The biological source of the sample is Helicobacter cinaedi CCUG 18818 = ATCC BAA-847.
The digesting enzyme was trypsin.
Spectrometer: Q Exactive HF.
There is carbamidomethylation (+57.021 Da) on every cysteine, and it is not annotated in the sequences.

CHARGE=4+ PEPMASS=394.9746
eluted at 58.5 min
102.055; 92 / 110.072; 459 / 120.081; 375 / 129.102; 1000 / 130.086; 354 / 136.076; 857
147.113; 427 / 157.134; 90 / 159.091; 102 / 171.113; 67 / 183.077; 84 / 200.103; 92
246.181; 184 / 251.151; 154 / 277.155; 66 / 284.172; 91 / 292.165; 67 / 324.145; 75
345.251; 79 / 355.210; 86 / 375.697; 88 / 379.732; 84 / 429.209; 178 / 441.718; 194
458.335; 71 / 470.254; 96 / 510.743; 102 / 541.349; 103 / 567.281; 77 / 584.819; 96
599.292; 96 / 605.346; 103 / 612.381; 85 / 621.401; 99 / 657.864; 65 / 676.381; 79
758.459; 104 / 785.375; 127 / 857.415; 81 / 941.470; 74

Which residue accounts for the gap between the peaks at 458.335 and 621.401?
The gap is 163.066, which matches tyrosine (Y), residue mass 163.063.

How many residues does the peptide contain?
A total of 13 residues.

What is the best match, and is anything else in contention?
VYKEEGIHYLVVK, 99%

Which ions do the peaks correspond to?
{"147.113": "y1", "246.181": "y2", "345.251": "y3", "458.335": "y4", "621.401": "y5", "758.459": "y6", "379.732": "y6^2", "129.102": "y1-18", "130.086": "y1-17", "584.819": "y10-18^2", "171.113": "int(GI)", "251.151": "int(IH)", "277.155": "int(YL)", "292.165": "int(YK)", "102.055": "Imm-E", "110.072": "Imm-H", "136.076": "Imm-Y"}

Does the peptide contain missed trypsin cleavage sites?
Missed cleavage count: 1; located after K3.

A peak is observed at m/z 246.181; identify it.
The annotation at m/z 246.181 is y2, which stands for the last 2 residues (VK), charge 1+.